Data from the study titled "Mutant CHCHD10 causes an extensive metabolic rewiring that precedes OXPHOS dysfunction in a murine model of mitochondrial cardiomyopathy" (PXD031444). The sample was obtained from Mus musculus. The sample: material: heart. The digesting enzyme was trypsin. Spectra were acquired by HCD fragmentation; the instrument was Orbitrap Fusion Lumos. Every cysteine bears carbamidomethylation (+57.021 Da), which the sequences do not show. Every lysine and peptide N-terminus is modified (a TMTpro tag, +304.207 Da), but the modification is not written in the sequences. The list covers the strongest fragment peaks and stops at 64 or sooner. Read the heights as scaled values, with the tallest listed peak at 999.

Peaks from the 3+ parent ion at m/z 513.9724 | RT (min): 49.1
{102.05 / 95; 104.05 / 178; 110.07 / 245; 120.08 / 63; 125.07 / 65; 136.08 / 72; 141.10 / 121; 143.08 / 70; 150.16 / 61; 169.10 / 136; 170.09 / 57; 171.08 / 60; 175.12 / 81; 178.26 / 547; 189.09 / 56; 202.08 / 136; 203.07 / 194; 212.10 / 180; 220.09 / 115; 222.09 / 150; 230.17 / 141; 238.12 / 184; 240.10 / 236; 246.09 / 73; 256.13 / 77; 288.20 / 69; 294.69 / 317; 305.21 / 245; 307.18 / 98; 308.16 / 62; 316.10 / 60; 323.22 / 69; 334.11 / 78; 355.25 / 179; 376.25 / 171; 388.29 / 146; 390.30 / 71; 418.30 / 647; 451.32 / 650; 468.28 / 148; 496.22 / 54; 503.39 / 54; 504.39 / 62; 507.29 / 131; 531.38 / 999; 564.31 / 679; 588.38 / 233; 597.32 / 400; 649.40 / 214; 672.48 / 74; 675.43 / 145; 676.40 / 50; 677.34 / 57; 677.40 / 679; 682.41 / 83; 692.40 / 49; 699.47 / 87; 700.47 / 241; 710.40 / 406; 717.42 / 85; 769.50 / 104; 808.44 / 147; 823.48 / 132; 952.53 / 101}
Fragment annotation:
* 102.05 = imm. E
* 110.07 = imm. H
* 136.08 = imm. Y
* 294.69 = y2++
* 305.21 = tag ion
* 451.32 = y1
* 468.28 = b1
* 588.38 = y2
* 597.32 = b2
* 682.41 = a3
* 692.40 = b3-H2O
* 710.40 = b3
* 717.42 = y3
* 823.48 = b4
* 952.53 = b5
ID: YELLEHK
Confidence: almost certain
Chemical formula: C59[13C]14H116N12[15N]4O19; Mass error: -0.0 ppm; Explained intensity: 28%; Bonds covered: 6 of 6; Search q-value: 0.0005; Species: Mus musculus; Order taken from the database: none